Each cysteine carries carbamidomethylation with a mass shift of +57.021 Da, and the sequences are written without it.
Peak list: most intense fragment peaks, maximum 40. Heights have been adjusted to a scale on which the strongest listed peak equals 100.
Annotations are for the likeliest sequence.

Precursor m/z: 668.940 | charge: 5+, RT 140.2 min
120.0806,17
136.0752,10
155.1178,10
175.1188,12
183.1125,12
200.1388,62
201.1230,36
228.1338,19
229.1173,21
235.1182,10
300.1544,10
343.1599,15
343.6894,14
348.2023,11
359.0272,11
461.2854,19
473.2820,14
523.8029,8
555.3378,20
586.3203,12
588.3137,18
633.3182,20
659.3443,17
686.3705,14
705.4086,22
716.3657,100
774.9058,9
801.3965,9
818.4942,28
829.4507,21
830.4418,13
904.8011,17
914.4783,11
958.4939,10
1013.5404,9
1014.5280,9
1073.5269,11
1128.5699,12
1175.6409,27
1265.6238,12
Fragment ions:
mz,ion
175.12,y1
686.37,y5
343.69,y5^2
801.40,y6
914.48,y7
1013.54,y8
1128.57,y9
1265.62,y10
633.32,y10^2
774.91,y13^2
228.13,b2
343.16,b3
830.44,y14-H2O^2
958.49,b9-NH3
200.14,a2
300.15,int(DLA)
348.20,int(PLH)
120.08,immonium F
136.08,immonium Y
Best hit: NIDLATPLHHTWTYQ[Deamidated]ALVHDVLDFHLNR (80%)

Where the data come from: Sample: Homo sapiens. Sample conditions: run type: fraction series; strain: HEK293; material: cells; dose: 1 mg peptide; fraction: 06. Protease for the digest: trypsin. Precursors were fragmented using HCD.